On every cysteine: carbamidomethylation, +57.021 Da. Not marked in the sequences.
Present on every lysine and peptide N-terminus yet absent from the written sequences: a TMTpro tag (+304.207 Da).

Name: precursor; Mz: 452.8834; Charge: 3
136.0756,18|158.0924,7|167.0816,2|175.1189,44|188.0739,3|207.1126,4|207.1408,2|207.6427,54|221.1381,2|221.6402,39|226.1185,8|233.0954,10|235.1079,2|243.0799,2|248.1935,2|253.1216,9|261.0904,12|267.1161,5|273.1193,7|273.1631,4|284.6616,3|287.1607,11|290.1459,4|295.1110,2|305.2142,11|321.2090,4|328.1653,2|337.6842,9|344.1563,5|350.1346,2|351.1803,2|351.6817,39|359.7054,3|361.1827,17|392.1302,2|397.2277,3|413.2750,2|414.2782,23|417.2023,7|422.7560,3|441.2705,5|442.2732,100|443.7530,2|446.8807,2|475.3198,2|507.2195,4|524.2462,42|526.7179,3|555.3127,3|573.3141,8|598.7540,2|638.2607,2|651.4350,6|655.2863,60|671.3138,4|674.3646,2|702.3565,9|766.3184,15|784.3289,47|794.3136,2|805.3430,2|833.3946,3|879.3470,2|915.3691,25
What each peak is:
* 175.1189 = y1 +R
* 290.1459 = y2 +D
* 361.1827 = y3 +A
* 524.2462 = y4 +Y
* 655.2863 = y5 +M
* 784.3289 = y6 +E
* 915.3691 = y7 +M
* 442.2732 = b1 +H
* 221.6402 = b1^2
* 573.3141 = b2 +M
* 287.1607 = b2^2
* 702.3565 = b3 +E
* 351.6817 = b3^2
* 833.3946 = b4 +M
* 417.2023 = b4^2
* 158.0924 = y1-NH3
* 273.1193 = y2-NH3
* 344.1563 = y3-NH3
* 507.2195 = y4-NH3
* 638.2607 = y5-NH3
* 766.3184 = y6-H2O
* 414.2782 = a1
* 674.3646 = a3
* 446.8807 = precursor-H2O^3
* 207.1126 = internal YA-CO
* 233.0954 = internal ME-CO
* 235.1079 = internal YA
* 243.0799 = internal ME-H2O
* 261.0904 = internal ME
* 267.1161 = internal MY-CO
* 295.1110 = internal MY
* 350.1346 = internal YAD
* 392.1302 = internal MEM
* 136.0756 = Y immonium
* 305.2142 = cleaved tag
Sequence: HMEMYADR (prob. 99%)
PTMs: only the fixed ones
Matched intensity: 80%
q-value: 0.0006
Protein match: Acetyl-CoA carboxylase 1 (Acaca, Q5SWU9)
Residues: 2103-2110
Protein's organism: Mus musculus
Order not fixed by the main ion series: none

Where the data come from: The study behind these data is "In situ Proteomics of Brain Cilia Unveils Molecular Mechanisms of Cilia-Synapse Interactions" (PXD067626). Biological source: Mus musculus. Conditions of this sample: extract: streptavidin-enriched biotinylated proteins; fraction: fraction 3. Enzyme: trypsin. The technique used to fragment the peptides was HCD.